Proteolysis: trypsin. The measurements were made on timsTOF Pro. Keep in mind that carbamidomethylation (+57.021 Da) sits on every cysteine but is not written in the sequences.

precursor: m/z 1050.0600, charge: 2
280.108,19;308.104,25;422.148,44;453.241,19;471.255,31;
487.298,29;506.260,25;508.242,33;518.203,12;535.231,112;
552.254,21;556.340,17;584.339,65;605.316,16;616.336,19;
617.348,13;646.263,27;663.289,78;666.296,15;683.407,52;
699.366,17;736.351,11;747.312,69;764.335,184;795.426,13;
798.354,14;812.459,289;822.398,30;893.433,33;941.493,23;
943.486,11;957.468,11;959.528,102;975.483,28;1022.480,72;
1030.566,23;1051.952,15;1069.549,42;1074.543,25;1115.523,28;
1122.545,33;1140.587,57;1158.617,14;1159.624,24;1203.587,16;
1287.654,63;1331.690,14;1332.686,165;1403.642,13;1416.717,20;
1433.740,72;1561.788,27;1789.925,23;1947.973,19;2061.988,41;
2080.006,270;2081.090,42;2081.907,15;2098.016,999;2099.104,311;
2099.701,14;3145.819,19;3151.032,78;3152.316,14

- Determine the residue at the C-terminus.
  R = arginine.

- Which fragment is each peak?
  parent (2099.104), y8 (959.528), b6 (584.339), b12 (1287.654), b11 (1140.587), b7 (683.407), b10 (1069.549), b5 (471.255), y4 (487.298), b9 (941.493), y9 (1030.566), y12 (1416.717), b5-H2O (453.241), y5 (616.336), a6 (556.340), y10 (1158.617), b8-NH3 (795.426)

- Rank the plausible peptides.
  - AIASQIVEEQAFPVEQLAR 99%